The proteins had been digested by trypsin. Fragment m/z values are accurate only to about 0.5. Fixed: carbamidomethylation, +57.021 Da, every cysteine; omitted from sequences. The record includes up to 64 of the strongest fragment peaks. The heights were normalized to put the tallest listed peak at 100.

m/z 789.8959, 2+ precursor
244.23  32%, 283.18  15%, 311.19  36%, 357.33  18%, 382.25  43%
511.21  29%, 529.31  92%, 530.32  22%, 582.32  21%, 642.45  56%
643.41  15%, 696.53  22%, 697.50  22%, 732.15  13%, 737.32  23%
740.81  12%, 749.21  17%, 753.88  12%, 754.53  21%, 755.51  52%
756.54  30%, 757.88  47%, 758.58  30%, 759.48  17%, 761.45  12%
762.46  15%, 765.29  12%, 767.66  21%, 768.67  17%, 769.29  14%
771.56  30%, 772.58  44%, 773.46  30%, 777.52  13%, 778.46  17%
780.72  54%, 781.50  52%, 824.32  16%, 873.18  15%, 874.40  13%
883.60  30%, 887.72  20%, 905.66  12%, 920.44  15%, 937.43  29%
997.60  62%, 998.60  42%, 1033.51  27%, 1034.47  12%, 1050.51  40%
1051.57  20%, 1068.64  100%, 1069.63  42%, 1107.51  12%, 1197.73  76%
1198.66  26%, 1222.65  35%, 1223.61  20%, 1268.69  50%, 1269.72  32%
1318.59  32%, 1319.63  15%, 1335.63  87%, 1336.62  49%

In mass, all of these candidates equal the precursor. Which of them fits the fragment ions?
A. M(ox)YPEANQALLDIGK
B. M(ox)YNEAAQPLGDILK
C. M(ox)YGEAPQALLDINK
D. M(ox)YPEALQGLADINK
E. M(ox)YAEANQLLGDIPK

E. Matched ions (b and y): 3 for A, 8 for B, 3 for C, 3 for D and 21 for E.

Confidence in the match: confident
Ion assignments: y10 (1068.64) | y5 (529.31) | b12 (1335.63) | y11 (1197.73) | y9 (997.60) | y6 (642.45) | precursor-H2O++ (780.72) | y7 (755.51) | y12 (1268.69) | b12 iso1 (1336.62) | b3 (382.25) | y10 iso1 (1069.63) | y9 iso1 (998.60) | b9 (1050.51) | b2 (311.19) | b11 (1222.65) | y2 (244.23) | y12 iso1 (1269.72) | y8 (883.60) | y7 iso1 (756.54) | b4 (511.21) | b8 (937.43) | b9-NH3 (1033.51) | y11 iso1 (1198.66) | y5 iso1 (530.32) | b5 (582.32) | b11 iso1 (1223.61) | b9 iso1 (1051.57) | y3 (357.33) | b7 (824.32) | b8-NH3 (920.44) | y6 iso1 (643.41) | a2 (283.18) | b9-NH3 iso1 (1034.47) | b10 (1107.51)